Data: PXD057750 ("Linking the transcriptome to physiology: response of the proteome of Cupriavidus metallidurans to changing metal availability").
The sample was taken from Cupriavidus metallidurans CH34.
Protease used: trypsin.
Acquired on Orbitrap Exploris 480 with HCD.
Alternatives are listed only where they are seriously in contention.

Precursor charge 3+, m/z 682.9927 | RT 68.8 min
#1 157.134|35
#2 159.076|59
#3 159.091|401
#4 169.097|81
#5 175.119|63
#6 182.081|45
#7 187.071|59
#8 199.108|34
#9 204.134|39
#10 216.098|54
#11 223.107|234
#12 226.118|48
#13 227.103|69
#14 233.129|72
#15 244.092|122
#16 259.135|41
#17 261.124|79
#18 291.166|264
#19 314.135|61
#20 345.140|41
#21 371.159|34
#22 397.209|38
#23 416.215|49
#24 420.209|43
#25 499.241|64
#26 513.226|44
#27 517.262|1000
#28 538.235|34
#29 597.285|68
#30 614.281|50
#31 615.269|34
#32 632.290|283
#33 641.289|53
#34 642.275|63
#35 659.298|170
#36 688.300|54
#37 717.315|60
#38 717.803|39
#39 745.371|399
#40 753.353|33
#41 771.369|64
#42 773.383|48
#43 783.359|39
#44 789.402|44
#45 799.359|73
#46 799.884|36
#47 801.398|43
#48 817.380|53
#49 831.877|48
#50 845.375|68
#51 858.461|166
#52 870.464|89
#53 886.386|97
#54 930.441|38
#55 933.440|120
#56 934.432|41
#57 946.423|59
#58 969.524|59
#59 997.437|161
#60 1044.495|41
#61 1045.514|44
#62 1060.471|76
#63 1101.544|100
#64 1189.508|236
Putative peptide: KTADNEWTGGEILDPESGK
P(correct): 99%
PTMs: none
Molecular formula: C87H135N23O34
Precursor error: +1.0 ppm
Matched intensity: 66%
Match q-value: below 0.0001
Protein's organism: Cupriavidus metallidurans
Precursor neutral mass: 2045.956 Da
Residues whose order the peaks leave open: K1-D4, N5-E6, G18-K19
Assignments:
#1 157.134|35 = unassigned
#2 159.076|59 = int. TG
#3 159.091|401 = imm W
#4 169.097|81 = unassigned
#5 175.119|63 = unassigned
#6 182.081|45 = unassigned
#7 187.071|59 = int. AD
#8 199.108|34 = int. PE-CO
#9 204.134|39 = y2
#10 216.098|54 = int. TGG
#11 223.107|234 = unassigned
#12 226.118|48 = unassigned
#13 227.103|69 = int. PE
#14 233.129|72 = unassigned
#15 244.092|122 = int. NE
#16 259.135|41 = y5 2+
#17 261.124|79 = unassigned
#18 291.166|264 = y3
#19 314.135|61 = int. PES
#20 345.140|41 = int. TGGE
#21 371.159|34 = int. PESG
#22 397.209|38 = unassigned
#23 416.215|49 = b4
#24 420.209|43 = y4
#25 499.241|64 = unassigned
#26 513.226|44 = b5-NH3
#27 517.262|1000 = y5
#28 538.235|34 = unassigned
#29 597.285|68 = unassigned
#30 614.281|50 = y6-H2O
#31 615.269|34 = y6-NH3
#32 632.290|283 = y6
#33 641.289|53 = b6-H2O
#34 642.275|63 = b6-NH3
#35 659.298|170 = b6
#36 688.300|54 = unassigned
#37 717.315|60 = unassigned
#38 717.803|39 = unassigned
#39 745.371|399 = y7
#40 753.353|33 = unassigned
#41 771.369|64 = unassigned
#42 773.383|48 = unassigned
#43 783.359|39 = unassigned
#44 789.402|44 = unassigned
#45 799.359|73 = unassigned
#46 799.884|36 = unassigned
#47 801.398|43 = unassigned
#48 817.380|53 = a7
#49 831.877|48 = unassigned
#50 845.375|68 = b7
#51 858.461|166 = y8
#52 870.464|89 = unassigned
#53 886.386|97 = unassigned
#54 930.441|38 = unassigned
#55 933.440|120 = unassigned
#56 934.432|41 = unassigned
#57 946.423|59 = b8
#58 969.524|59 = unassigned
#59 997.437|161 = unassigned
#60 1044.495|41 = unassigned
#61 1045.514|44 = unassigned
#62 1060.471|76 = b10
#63 1101.544|100 = y11
#64 1189.508|236 = b11